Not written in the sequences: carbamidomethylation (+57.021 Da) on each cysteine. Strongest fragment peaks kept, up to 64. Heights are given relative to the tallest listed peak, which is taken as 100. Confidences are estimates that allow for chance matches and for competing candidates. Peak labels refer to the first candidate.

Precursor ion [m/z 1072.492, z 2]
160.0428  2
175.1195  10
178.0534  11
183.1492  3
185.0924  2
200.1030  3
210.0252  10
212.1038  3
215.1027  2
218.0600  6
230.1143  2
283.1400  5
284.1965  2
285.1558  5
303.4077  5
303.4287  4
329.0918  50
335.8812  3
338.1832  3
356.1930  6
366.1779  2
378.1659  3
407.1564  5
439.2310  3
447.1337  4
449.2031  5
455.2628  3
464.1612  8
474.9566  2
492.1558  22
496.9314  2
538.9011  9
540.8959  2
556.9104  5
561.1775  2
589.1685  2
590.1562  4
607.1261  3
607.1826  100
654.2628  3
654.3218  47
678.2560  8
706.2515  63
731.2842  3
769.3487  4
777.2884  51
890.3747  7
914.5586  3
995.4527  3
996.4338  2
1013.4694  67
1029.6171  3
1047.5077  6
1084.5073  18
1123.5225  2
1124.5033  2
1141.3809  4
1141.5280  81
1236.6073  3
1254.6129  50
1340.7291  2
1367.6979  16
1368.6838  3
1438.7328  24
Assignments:
175.1195  y1
215.1027  int(DV)
218.0600  b2
284.1965  int(VAI)
329.0918  b3
338.1832  y2
378.1659  int(YDV)
439.2310  y3
449.2031  int(YDVA)
464.1612  a4
492.1558  b4
589.1685  b5-H2O
590.1562  b5-NH3
607.1826  b5
654.3218  y6
678.2560  a6
706.2515  b6
769.3487  y7
777.2884  b7
890.3747  b8
995.4527  y9-H2O
1013.4694  y9
1084.5073  y10
1123.5225  y11-H2O
1124.5033  y11-NH3
1141.5280  y11
1236.6073  y12-H2O
1254.6129  y12
1367.6979  y13
1438.7328  y14
Top candidate: CGQ[Ammonia-loss]YDVAILGAPFDGGTTYR
Estimated confidence: likely, 75%
Next best: other [unlikely, 25%]
Neutral mass: 2142.969 Da

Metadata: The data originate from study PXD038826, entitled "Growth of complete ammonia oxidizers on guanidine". The sample comes from Candidatus Nitrospira inopinata. The proteins were cleaved with trypsin. Instrument: Q Exactive HF (fragmentation by HCD).